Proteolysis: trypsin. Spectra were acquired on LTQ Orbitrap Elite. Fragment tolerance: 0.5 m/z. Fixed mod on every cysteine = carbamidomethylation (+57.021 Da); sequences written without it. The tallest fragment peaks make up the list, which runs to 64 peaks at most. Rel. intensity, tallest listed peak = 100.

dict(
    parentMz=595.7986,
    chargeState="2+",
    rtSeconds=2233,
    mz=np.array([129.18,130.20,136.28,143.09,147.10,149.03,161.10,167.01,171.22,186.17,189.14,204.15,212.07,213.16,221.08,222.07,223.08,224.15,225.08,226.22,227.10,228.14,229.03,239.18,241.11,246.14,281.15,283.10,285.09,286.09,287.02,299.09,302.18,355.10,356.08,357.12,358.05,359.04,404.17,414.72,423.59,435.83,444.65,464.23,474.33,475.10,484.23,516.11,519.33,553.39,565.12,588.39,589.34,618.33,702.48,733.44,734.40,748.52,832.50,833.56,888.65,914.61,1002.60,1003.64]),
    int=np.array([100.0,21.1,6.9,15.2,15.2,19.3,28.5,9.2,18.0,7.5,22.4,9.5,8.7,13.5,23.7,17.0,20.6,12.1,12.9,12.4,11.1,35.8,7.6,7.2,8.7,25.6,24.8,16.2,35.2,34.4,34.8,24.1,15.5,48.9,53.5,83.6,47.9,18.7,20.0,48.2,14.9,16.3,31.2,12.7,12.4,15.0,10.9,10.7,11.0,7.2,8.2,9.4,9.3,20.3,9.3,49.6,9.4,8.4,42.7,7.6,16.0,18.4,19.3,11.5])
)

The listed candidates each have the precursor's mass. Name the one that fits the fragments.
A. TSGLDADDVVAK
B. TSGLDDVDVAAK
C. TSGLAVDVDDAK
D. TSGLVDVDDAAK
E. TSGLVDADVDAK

Candidate D.

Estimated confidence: 99%
Assignments: {"y(1) +K": 147.10, "y(4) +DAA": 404.17, "y(5) +D": 519.33, "y(6) +V": 618.33, "y(7) +D": 733.44, "y(8) +V": 832.50, "y(10) +GL": 1002.60, "b(2) +TS": 189.14, "b(3) +G": 246.14, "y(1)-H2O": 129.18, "b(2)-H2O": 171.22, "b(3)-H2O": 228.14, "a(2)": 161.10, "y(7) 13C": 734.40, "y(8) 13C": 833.56, "y(10) 13C": 1003.64}